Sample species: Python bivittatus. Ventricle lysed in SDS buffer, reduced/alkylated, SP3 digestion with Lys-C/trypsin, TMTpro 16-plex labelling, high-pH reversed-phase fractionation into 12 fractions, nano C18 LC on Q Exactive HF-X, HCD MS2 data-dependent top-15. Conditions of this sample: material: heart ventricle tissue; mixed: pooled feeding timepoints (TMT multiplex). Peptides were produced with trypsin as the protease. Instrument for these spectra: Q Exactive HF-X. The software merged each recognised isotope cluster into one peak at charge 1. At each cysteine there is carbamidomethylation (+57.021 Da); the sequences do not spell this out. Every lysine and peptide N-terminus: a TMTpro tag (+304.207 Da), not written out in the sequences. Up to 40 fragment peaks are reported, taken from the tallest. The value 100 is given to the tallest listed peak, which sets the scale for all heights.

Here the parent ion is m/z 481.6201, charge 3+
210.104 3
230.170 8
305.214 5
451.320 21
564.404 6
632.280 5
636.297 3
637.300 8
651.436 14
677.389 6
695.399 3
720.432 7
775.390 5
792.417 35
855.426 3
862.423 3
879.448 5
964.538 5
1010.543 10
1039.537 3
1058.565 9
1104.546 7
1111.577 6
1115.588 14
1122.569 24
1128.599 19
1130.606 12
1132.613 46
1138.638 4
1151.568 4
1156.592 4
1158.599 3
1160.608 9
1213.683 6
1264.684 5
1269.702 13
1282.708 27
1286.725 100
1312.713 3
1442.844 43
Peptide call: TRDDSLK (0.95)
Molecular formula: C49[13C]14H109N13[15N]4O20 | Calculated mass: 1441.8386 Da | Error: -0.1 ppm | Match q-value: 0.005 | Protein match: Uncharacterized serine/threonine-protein kinase SBK3-like (LOC103059228, A0A9F2WGW6) | Position in protein: 359-365 | Taxon: Python bivittatus
Explained peaks:
- precursor, 1442.844
- b4, 792.417
- y1, 451.320
- y3, 651.436
- b3, 677.389
- y2, 564.404
- b4-NH3, 775.390
- intact tag, 305.214
- b5, 879.448
- b5-NH3, 862.423